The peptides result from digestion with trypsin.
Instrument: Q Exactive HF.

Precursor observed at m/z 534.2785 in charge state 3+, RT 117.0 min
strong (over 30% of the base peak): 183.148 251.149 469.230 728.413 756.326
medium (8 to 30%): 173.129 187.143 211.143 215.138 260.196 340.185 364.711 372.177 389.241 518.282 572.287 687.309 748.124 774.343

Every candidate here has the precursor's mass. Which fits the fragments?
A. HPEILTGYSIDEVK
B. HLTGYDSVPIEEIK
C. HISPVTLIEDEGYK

B = HLTGYDSVPIEEIK. b and y ions that find a matching peak: 0 for A, 9 for B and 1 for C.

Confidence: confident, 99%
Explained peaks: 183.15: internal-PI-CO, 187.14: internal-LT-CO, 211.14: internal-PI, 215.14: internal-LT, 251.15: b2, 260.20: y2, 340.19: internal-PIE, 364.71: y6++, 372.18: internal-IEE, 389.24: y3, 469.23: internal-PIEE, 518.28: y4, 572.29: b5, 687.31: b6, 728.41: y6, 756.33: b7-H2O, 774.34: b7